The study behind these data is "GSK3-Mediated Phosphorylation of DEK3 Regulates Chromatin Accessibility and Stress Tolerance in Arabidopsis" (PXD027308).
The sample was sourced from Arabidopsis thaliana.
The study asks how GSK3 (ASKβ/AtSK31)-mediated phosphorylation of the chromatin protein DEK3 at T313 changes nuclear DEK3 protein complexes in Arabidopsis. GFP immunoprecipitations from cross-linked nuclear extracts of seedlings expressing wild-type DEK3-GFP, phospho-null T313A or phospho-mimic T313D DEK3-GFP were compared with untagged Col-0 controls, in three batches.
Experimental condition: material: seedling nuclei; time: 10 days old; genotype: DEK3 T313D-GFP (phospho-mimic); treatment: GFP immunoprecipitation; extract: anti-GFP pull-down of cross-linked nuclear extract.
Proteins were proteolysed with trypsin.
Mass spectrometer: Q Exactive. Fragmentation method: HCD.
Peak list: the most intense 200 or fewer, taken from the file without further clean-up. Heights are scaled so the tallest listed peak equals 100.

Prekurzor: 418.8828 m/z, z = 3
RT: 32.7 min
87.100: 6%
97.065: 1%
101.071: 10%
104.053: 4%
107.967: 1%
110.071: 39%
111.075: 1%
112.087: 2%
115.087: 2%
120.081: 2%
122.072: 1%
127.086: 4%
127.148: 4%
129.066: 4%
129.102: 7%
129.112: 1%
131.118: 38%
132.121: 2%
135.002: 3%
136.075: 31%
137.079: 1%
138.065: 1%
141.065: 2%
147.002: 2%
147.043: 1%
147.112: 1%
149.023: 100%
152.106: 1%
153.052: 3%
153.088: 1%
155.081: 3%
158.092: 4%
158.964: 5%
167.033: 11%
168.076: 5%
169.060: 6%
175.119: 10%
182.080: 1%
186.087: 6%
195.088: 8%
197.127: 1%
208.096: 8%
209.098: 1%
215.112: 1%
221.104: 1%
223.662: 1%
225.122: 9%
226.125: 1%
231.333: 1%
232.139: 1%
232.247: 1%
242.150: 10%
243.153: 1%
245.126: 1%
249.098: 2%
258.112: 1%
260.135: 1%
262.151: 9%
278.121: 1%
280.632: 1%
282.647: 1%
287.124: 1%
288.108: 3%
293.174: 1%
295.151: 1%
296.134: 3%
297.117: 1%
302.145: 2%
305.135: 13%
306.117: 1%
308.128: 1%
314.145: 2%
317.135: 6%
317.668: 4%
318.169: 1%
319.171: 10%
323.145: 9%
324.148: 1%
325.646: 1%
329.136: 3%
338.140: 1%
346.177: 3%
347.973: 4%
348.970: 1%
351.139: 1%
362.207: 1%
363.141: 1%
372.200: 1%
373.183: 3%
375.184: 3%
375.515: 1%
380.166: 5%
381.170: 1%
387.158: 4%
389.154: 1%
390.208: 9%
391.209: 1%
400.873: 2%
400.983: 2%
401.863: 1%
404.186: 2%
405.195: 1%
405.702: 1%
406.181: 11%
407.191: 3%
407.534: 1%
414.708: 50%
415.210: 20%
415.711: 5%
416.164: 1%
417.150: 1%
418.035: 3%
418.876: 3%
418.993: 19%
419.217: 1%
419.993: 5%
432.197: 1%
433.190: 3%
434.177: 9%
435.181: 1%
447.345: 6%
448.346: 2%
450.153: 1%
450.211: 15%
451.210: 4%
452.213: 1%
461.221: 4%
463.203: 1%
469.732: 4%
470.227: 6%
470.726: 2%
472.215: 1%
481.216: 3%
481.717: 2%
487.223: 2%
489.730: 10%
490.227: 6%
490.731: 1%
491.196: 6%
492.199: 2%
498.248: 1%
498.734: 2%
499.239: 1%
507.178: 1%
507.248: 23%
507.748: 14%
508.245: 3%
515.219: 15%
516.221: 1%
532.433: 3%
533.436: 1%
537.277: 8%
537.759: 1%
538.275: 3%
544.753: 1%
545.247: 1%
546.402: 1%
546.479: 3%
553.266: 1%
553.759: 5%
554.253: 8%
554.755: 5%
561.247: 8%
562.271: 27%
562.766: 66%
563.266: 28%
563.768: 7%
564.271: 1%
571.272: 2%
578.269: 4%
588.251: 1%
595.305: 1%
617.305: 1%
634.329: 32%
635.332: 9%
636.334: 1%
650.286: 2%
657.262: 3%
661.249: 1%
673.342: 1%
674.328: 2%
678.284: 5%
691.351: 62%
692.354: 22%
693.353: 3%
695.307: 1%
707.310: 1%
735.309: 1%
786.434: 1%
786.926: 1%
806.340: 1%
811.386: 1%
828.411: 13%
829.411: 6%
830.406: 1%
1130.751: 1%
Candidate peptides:
1) LQGQHGPFQSR (0.99)
PTMs: none
Elemental formula: C54H83N19O16
Calculated monoisotopic mass: 1253.6265 Da
Mass error: +0.0 ppm
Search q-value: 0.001
Measured neutral mass: 1253.627 Da
Cleavage: one end was not made by the enzyme
Ions assigned: y1 = 175.119, y2 = 262.151, y3 = 390.208, y4 = 537.277, y5 = 634.329, y5(2+) = 317.668, y6 = 691.351, y6(2+) = 346.177, y7 = 828.411, y7(2+) = 414.708, y9(2+) = 507.248, y10(2+) = 571.272, b2 = 242.150, b5(2+) = 282.647, y1-17 = 158.092, y2-17 = 245.126, y3-18 = 372.200, y3-17 = 373.183, y4-18(2+) = 260.135, y5-17 = 617.305, y6-18 = 673.342, y6-17 = 674.328, y7-17 = 811.386, y7-18(2+) = 405.702, y8-18(2+) = 469.732, y8-17(2+) = 470.227, y9-17(2+) = 498.734, y10-18(2+) = 562.271, y10-17(2+) = 562.766, b2-17 = 225.122, internal-GP-28 = 127.086, internal-GP = 155.081, internal-QG = 186.087, internal-HG = 195.088, internal-QGQ = 314.145, internal-GQH = 323.145, internal-GQHG = 380.166, immonium Q = 101.071, immonium H = 110.071, immonium R-17 = 112.087, immonium F = 120.081, immonium R = 129.112, immonium H+i = 111.075, b2-17+i = 226.125, b2+i = 243.153, y5(2+)+i = 318.169, internal-GQH+i = 324.148, internal-GQHG+i = 381.170, y3+i = 391.209, y7(2+)+i = 415.210, y7(2+)+2i = 415.711, y8-17(2+)+i = 470.726, y9-17(2+)+i = 499.239, y9(2+)+i = 507.748, y10-17(2+)+i = 563.266, y10-17(2+)+2i = 563.768, y10-17(2+)+3i = 564.271, y5+i = 635.332, y5+2i = 636.334, y6+i = 692.354, y6+2i = 693.353, y7+i = 829.411